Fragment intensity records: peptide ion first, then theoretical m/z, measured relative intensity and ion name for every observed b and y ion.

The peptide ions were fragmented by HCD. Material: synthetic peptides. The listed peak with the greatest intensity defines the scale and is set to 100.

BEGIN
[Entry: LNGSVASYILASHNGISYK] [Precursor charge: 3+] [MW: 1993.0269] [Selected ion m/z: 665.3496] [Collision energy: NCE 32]
No. | m/z (Th) | height | label
1 | 1523.785 | 11 | y14
2 | 1452.748 | 17 | y13
3 | 1365.716 | 15 | y12
4 | 1202.653 | 37 | y11
5 | 1089.569 | 96 | y10
6 | 976.485 | 100 | y9
7 | 940.979 | 14 | y18(2+)
8 | 924.468 | 4 | b18(2+)
9 | 905.448 | 68 | y8
10 | 883.957 | 30 | y17(2+)
11 | 855.446 | 10 | y16(2+)
12 | 818.416 | 33 | y7
13 | 811.930 | 28 | y15(2+)
14 | 792.389 | 3 | b8
15 | 762.396 | 70 | y14(2+)
16 | 726.878 | 40 | y13(2+)
17 | 683.362 | 22 | y12(2+)
18 | 681.357 | 30 | y6
19 | 601.830 | 18 | y11(2+)
20 | 567.314 | 17 | y5
21 | 545.288 | 21 | y10(2+)
22 | 510.292 | 3 | y4
23 | 488.746 | 10 | y9(2+)
24 | 471.256 | 2 | b5
25 | 453.227 | 10 | y8(2+)
26 | 409.711 | 6 | y7(2+)
27 | 397.208 | 41 | y3
28 | 372.188 | 5 | b4
29 | 310.176 | 16 | y2
30 | 285.156 | 18 | b3
31 | 228.134 | 60 | b2
32 | 147.113 | 18 | y1
END

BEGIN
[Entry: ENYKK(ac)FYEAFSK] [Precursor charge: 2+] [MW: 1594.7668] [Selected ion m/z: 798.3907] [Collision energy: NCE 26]
No. | m/z (Th) | height | label
1 | 1362.636 | 8 | b10
2 | 1352.688 | 10 | y10
3 | 1215.568 | 11 | b9
4 | 1189.625 | 30 | y9
5 | 1144.531 | 7 | b8
6 | 1061.530 | 100 | y8
7 | 891.425 | 80 | y7
8 | 852.425 | 27 | b6
9 | 744.356 | 38 | y6
10 | 733.869 | 41 | y11(2+)
11 | 705.357 | 30 | b5
12 | 676.848 | 53 | y10(2+)
13 | 608.288 | 9 | b9(2+)
14 | 595.316 | 11 | y9(2+)
15 | 581.293 | 11 | y5
16 | 572.769 | 8 | b8(2+)
17 | 452.250 | 32 | y4
18 | 407.156 | 6 | b3
19 | 381.213 | 26 | y3
20 | 244.093 | 46 | b2
21 | 234.145 | 58 | y2
22 | 147.113 | 22 | y1
END

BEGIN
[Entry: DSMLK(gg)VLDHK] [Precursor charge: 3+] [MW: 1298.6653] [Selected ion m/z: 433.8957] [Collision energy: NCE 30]
No. | m/z (Th) | height | label
1 | 966.573 | 11 | y7
2 | 853.489 | 34 | y6
3 | 689.329 | 7 | b5
4 | 611.351 | 97 | y5
5 | 592.826 | 14 | y9(2+)
6 | 549.310 | 55 | y8(2+)
7 | 512.283 | 79 | y4
8 | 483.790 | 86 | y7(2+)
9 | 447.191 | 7 | b4
10 | 427.248 | 47 | y6(2+)
11 | 399.199 | 44 | y3
12 | 334.107 | 23 | b3
13 | 306.179 | 7 | y5(2+)
14 | 284.172 | 100 | y2
15 | 256.645 | 5 | y4(2+)
16 | 203.066 | 45 | b2
17 | 147.113 | 31 | y1
18 | 142.589 | 3 | y2(2+)
END